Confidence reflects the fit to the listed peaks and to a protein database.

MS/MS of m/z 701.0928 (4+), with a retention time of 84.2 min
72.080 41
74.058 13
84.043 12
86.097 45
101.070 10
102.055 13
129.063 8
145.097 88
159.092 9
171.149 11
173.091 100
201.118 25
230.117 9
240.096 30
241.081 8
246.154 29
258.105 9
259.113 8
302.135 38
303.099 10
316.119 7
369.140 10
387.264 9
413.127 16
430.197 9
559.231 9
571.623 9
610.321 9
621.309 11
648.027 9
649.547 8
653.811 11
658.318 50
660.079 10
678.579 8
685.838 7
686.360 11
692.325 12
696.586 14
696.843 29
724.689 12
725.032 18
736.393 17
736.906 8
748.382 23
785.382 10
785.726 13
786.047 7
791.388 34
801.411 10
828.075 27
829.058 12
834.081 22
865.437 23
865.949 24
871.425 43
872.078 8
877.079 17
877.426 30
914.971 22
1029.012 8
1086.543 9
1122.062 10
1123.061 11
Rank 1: TAEQEADDIVEEAEAKREELVAEAR (90%)
Chemical formula: C115H189N33O48; Theoretical neutral mass: 2800.3363 Da; Matched intensity: 59%; Backbone bonds with an ion: 11 of 24; Source protein: ATP synthase subunit H (atpH, I3R1C5); Protein positions: 12-36; Organism: Haloferax mediterranei; Residues the ladder does not order: T1-A2, D8-I9, A13-V21, A22-E23, A24-R25
Peaks accounted for: y2 (246.15) | y13²⁺ (736.39) | y15²⁺ (865.44) | y16²⁺ (914.97) | y16³⁺ (610.32) | y18²⁺ (1029.01) | y18³⁺ (686.36) | y19²⁺ (1086.54) | y19³⁺ (724.69) | y20²⁺ (1122.06) | y20³⁺ (748.38) | y21³⁺ (791.39) | y22³⁺ (834.08) | y23³⁺ (877.08) | b2 (173.09) | b3 (302.14) | b4 (430.20) | b5 (559.23) | b21³⁺ (786.05) | a2 (145.10) | precursor-H2O⁴⁺ (696.59) | precursor-NH3⁴⁺ (696.84) | internal EQ-H2O (240.10) | internal EQ (258.11) | imm. V (72.08) | imm. E-H2O (84.04) | imm. L/I (86.10) | imm. Q (101.07) | imm. E (102.06)

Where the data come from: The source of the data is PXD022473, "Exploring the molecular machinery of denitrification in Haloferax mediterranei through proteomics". Sample organism: Haloferax mediterranei ATCC 33500. Experimental condition: strain: R-4 (ATCC 33500); material: membrane fraction (detergent micelles); genotype: wild type; treatment: anaerobic with 50 mM nitrate (denitrifying); time: 6 days anaerobic incubation; medium: 20% salt water with 0.5% yeast extract; extract: Triton X-100 solubilised membrane proteins; method: reversed-phase peptide LC, positive ESI QTOF, Auto MS/MS. Proteolysis was carried out with trypsin. Note that fragmentation was by CID.